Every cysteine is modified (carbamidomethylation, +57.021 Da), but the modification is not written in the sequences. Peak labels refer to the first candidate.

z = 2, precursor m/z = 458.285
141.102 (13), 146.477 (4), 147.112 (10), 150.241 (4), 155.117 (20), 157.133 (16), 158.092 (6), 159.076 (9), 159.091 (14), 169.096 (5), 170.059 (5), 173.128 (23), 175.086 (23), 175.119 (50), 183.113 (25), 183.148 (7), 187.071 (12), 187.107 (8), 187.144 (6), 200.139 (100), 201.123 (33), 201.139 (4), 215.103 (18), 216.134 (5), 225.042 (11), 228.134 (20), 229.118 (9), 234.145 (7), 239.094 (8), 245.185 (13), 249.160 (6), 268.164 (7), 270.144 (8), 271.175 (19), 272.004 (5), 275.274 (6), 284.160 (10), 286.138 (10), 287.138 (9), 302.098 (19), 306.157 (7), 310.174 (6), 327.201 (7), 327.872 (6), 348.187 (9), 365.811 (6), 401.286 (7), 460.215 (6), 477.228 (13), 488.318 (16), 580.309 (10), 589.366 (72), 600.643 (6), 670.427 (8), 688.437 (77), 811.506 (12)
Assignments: y1 at 175.119 | y3 at 401.286 | y4 at 488.318 | y5 at 589.366 | y6 at 688.437 | b2 at 228.134 | b3 at 327.201 | y1-NH3 at 158.092 | y2-NH3 at 271.175 | y6-H2O at 670.427 | b3-NH3 at 310.174 | a2 at 200.139 | int VT-CO at 173.128 | int VT-H2O at 183.113 | int VT at 201.123
First choice: NLVTSLIR
Certainty: very strong, 99%
Modified residues: none; Chemical formula: C40H74N12O12; Calculated mass: 914.5549 Da; Share of listed intensity explained: 55%; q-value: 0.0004; Protein: Large ribosomal subunit protein bL17m (MMYC01_203233, A0A175W6N3); Protein positions: 24-31; Species: Madurella mycetomatis; Neutral mass: 914.555 Da; Order not shown by the fragments: N1-L2

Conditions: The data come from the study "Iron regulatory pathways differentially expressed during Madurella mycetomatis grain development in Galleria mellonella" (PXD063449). Organism of origin: Madurella mycetomatis. Recorded for this sample: strain: MM55; material: mycelia; treatment: iron limitation; time: 7 days; medium: iron-deplete yeast nitrogen base with glucose and glutamine, pH 6.5; extract: SDS lysate, FASP tryptic digest. Digestion was done with trypsin. Instrument and fragmentation method: Q Exactive, HCD.